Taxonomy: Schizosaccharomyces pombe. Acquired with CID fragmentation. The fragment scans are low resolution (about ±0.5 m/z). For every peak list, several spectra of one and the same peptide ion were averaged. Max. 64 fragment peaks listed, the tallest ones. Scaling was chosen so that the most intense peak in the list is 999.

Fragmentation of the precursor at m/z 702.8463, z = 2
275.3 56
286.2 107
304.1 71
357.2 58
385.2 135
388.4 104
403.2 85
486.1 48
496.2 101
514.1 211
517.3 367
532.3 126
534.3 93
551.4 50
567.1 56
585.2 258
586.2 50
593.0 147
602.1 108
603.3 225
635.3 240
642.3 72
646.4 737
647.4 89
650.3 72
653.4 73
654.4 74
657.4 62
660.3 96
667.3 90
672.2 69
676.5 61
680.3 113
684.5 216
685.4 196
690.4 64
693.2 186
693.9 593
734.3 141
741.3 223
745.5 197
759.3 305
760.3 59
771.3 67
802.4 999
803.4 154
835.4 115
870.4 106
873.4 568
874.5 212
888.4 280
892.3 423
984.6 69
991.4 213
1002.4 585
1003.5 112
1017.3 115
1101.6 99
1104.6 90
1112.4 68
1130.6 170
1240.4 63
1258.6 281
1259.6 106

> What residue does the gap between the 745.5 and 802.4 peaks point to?
The spacing comes out at 56.9. That corresponds to glycine (G), residue mass 57.0.

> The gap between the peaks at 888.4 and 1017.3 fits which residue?
A residue mass of 129.0, that of glutamate (E), matches the observed gap of 128.9.

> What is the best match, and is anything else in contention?
1) SDTVEAGVEEIQK, probability 0.99

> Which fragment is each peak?
* 275.3 = y2
* 286.2 = b3-H2O
* 304.1 = b3
* 385.2 = b4-H2O
* 388.4 = y3
* 403.2 = b4
* 514.1 = b5-H2O
* 517.3 = y4
* 532.3 = b5
* 551.4 = y10(2+)
* 585.2 = b6-H2O
* 586.2 = b6-H2O isotope
* 602.1 = y11(2+)
* 603.3 = b6
* 642.3 = b7-H2O
* 646.4 = y5
* 647.4 = y5 isotope
* 650.3 = y12-H2O(2+)
* 660.3 = b7
* 693.9 = parent-H2O(2+)
* 741.3 = b8-H2O
* 745.5 = y6
* 759.3 = b8
* 760.3 = b8 isotope
* 802.4 = y7
* 803.4 = y7 isotope
* 870.4 = b9-H2O
* 873.4 = y8
* 874.5 = y8 isotope
* 888.4 = b9
* 984.6 = y9-H2O
* 1002.4 = y9
* 1003.5 = y9 isotope
* 1017.3 = b10
* 1101.6 = y10
* 1112.4 = b11-H2O
* 1130.6 = b11
* 1240.4 = b12-H2O
* 1258.6 = b12
* 1259.6 = b12 isotope

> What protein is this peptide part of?
Uncharacterized oxidoreductase C1739.08c (SPCC1739.08c, O74470), residues 82 to 94.

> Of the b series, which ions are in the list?
b3, b4, b5, b6, b7, b8, b9, b10, b11 and b12.